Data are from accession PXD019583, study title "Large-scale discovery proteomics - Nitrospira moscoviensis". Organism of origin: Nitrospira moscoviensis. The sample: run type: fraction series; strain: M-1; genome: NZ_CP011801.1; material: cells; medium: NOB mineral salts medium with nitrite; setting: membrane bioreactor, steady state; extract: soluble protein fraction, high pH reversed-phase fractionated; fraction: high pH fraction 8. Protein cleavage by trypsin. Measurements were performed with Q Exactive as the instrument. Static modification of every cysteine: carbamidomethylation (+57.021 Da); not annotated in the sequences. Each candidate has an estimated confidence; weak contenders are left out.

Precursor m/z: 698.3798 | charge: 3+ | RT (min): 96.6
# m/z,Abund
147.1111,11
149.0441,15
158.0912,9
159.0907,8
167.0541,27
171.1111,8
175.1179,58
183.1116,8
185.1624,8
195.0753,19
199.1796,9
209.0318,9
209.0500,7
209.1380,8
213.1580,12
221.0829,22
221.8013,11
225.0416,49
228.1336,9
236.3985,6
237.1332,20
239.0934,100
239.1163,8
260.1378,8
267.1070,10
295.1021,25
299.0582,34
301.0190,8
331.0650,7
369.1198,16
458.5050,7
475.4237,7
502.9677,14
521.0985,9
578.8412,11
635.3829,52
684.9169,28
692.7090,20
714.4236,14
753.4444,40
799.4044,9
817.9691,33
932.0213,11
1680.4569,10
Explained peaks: 175.1179: y1 +R, 578.8412: y10(2+), 635.3829: y11(2+) +I, 684.9169: y12(2+) +V, 753.4444: y13(2+) +H, 817.9691: y14(2+) +E, 932.0213: y16(2+) +DL, 158.0912: y1-17, 692.7090: prec-17(3+)
Peptide call: ETDLEHVILVLNTIRGDR (0.90)
Mods: none | Calculated mass: 2092.1277 Da | Matched intensity: 32% | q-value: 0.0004 | Protein match: precorrin-2 dehydrogenase (NITMOv2_1745, A0A0K2GB39) | Organism: Nitrospira moscoviensis | Residues whose order the peaks leave open: E1-T2, D3-L4, L9-D17